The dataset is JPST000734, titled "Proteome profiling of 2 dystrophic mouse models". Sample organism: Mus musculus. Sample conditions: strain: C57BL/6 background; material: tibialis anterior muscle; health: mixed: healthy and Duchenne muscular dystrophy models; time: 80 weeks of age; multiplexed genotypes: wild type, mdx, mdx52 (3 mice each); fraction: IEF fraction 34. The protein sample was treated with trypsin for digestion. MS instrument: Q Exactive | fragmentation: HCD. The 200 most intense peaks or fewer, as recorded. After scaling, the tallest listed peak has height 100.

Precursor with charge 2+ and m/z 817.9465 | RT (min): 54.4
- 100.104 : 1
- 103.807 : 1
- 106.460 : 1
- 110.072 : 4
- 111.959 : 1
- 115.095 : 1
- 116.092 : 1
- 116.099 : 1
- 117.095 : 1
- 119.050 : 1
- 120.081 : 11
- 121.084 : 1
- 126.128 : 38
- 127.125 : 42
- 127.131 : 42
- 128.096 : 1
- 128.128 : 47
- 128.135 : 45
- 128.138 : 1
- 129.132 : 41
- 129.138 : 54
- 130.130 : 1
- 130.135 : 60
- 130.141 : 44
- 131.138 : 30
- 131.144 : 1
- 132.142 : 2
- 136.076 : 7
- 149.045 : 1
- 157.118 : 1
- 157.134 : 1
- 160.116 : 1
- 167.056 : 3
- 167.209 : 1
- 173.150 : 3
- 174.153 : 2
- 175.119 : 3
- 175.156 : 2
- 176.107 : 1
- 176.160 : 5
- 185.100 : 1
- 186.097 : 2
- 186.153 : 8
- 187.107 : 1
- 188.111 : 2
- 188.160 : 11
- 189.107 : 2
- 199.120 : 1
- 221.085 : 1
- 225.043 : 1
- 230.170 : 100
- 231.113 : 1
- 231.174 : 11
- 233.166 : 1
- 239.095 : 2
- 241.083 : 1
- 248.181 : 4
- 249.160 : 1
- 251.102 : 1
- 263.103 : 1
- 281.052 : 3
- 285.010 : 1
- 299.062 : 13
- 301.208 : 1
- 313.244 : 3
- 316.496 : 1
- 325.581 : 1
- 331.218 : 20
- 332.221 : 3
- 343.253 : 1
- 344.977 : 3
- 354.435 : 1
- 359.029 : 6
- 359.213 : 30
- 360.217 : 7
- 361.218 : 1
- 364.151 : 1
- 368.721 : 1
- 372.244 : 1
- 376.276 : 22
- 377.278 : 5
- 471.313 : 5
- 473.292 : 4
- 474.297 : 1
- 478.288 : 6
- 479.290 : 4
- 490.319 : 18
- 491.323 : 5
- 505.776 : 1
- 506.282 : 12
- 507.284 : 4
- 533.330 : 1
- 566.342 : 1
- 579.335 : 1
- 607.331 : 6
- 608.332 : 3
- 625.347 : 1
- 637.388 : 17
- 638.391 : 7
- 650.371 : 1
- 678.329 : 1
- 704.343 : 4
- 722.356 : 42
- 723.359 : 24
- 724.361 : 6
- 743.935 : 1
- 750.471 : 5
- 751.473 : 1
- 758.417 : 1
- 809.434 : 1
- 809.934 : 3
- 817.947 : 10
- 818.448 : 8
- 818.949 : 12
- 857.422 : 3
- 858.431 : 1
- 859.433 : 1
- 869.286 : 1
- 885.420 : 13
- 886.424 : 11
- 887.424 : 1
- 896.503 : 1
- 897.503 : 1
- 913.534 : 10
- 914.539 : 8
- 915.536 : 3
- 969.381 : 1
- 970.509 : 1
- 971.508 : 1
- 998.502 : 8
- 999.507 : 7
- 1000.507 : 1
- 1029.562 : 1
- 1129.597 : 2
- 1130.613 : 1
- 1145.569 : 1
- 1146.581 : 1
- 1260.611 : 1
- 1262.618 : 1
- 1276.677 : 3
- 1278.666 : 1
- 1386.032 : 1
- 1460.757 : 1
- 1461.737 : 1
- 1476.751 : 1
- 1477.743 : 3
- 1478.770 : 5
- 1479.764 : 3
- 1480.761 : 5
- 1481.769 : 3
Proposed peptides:
* [TMT6plex]-EFTDYLFNK[TMT6plex] (confidence 99%)
PTMs: a TMT 6/10/11-plex tag on the N-terminus and a TMT 6/10/11-plex tag on K9
Monoisotopic mass: 1633.8758 Da
Backbone bonds with an ion: 8 of 8
Neutral mass: 1633.878 Da
Fragment annotation: 230.17 = cleaved tag, 130.14 = reporter ion, 129.14 = reporter ion, 128.13 = reporter ion, 128.14 = reporter ion, 130.14 = reporter ion, 127.13 = reporter ion, 127.13 = reporter ion, 722.36 = b4, 129.13 = reporter ion, 126.13 = reporter ion, 359.21 = b1, 131.14 = reporter ion, 723.36 = b4 isotope, 376.28 = y1, 331.22 = a1, 490.32 = y2, 637.39 = y3, 885.42 = b5, 818.95 = p 2+ 2nd isotope, 506.28 = b2, 886.42 = b5 isotope, 120.08 = F immonium, 231.17 = cleaved tag isotope, 913.53 = y5, 817.95 = p 2+, 998.50 = b6, 818.45 = p 2+ isotope, 914.54 = y5 isotope, 136.08 = Y immonium, 999.51 = b6 isotope, 638.39 = y3 isotope, 360.22 = b1 isotope, 607.33 = b3, 478.29 = a2, 724.36 = b4 2nd isotope, 377.28 = y1 isotope, 491.32 = y2 isotope, 750.47 = y4, 473.29 = y2-NH3, 507.28 = b2 isotope, 704.34 = b4-H2O, 479.29 = a2 isotope, 332.22 = a1 isotope, 608.33 = b3 isotope, 857.42 = a5, 1276.68 = y8, 915.54 = y5 2nd isotope, 132.14 = reporter ion isotope, 130.13 = reporter ion, 858.43 = a5 isotope, 1146.58 = b7 isotope, 1145.57 = b7, 809.43 = p-NH3 2+, 887.42 = b5 2nd isotope, 751.47 = y4 isotope, 364.15 = int FTD, 131.14 = reporter ion, 1000.51 = b6 2nd isotope, 579.34 = a3, 970.51 = a6, 505.78 = y6-H2O 2+, 896.50 = y5-NH3, 859.43 = a5 2nd isotope, 128.14 = reporter ion, 474.30 = y2-NH3 isotope, 121.08 = F immonium isotope, 361.22 = b1 2nd isotope